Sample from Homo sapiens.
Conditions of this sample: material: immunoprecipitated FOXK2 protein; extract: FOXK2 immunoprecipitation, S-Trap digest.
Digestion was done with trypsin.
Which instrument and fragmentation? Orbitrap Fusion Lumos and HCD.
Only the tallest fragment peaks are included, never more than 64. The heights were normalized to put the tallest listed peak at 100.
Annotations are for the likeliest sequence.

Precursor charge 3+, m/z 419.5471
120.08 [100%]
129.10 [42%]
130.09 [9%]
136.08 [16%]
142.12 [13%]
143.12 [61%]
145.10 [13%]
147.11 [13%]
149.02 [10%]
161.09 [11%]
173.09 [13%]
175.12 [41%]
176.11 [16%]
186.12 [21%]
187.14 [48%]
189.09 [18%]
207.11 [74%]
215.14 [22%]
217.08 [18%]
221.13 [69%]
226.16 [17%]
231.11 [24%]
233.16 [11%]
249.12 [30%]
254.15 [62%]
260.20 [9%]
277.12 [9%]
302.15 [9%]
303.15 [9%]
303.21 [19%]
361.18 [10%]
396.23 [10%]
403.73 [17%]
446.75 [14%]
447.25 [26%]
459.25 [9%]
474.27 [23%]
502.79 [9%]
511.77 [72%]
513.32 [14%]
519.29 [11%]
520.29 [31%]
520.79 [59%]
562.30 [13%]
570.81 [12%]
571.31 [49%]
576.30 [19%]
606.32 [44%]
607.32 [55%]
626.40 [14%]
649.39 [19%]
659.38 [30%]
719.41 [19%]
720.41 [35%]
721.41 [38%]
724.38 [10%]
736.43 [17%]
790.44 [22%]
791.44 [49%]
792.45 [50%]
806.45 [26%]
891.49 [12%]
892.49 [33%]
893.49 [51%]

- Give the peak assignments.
  175.12 is y1+; 361.18 is y2+; 474.27 is y3+; 659.38 is y5+; 806.45 is y6+; 403.73 is y6++; 511.77 is y8++; 459.25 is y7-H2O++; 207.11 is a2+; 120.08 is imm F

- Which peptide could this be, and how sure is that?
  {"SFSEFGKLE[Carbamidomethyl]R": "90%"}

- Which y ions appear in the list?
  y1, y2, y3, y5, y6 and y8.